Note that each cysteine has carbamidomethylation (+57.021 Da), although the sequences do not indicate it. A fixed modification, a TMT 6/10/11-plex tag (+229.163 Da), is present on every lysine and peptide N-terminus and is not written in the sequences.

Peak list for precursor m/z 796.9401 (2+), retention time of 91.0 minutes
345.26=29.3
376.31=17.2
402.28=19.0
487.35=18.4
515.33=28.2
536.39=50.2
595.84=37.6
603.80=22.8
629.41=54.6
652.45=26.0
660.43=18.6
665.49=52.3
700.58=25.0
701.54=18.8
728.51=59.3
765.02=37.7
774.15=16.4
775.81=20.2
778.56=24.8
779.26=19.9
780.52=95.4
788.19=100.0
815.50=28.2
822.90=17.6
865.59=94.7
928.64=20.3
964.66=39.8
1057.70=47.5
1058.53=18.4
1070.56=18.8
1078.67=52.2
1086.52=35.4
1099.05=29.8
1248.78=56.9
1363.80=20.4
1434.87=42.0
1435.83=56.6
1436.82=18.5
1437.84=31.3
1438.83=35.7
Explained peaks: y(1) = 376.31 | y(2) = 536.39 | y(3) = 665.49 | y(4) = 778.56 | y(5) = 865.59 | y(6) = 964.66 | y(7) = 1078.67 | y(9) = 1248.78 | b(1) = 345.26 | b(2) = 402.28 | b(3) = 515.33 | b(4) = 629.41 | b(5) = 728.51 | b(6) = 815.50 | b(7) = 928.64 | b(8) = 1057.70 | a(3) = 487.35 | precursor-18(2+) = 788.19 | b(8) M+1 = 1058.53
Possible identities:
1. N(+0.98)GLNVSIECK (0.99)
Modifications: deamidation on N1; Molecular formula: C62[13C]8H119N15[15N]2O22S; Monoisotopic mass: 1591.8645 Da; Mass error: +0.7 ppm; Matched intensity: 56%; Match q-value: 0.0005; Protein match: N-alpha-acetyltransferase 40 (NAA40, Q86UY6); Residues: 51-60; Order taken from the database: none

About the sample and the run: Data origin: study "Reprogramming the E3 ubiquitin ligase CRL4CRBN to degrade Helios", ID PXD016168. Organism: Homo sapiens. The sample: run type: fraction series; strain: Jurkat; material: cells; health: T-cell acute lymphoblastic leukemia cell line; time: 4 hours; tmt channels: vehicle (DMSO) x3, ALV1 1 µM, ALV2 1 µM; fraction: 13. Cleaved with trypsin. Instrument used: Orbitrap Fusion Lumos. Fragmentation used: CID. Fragment masses are of low resolution, good to about 0.5 m/z.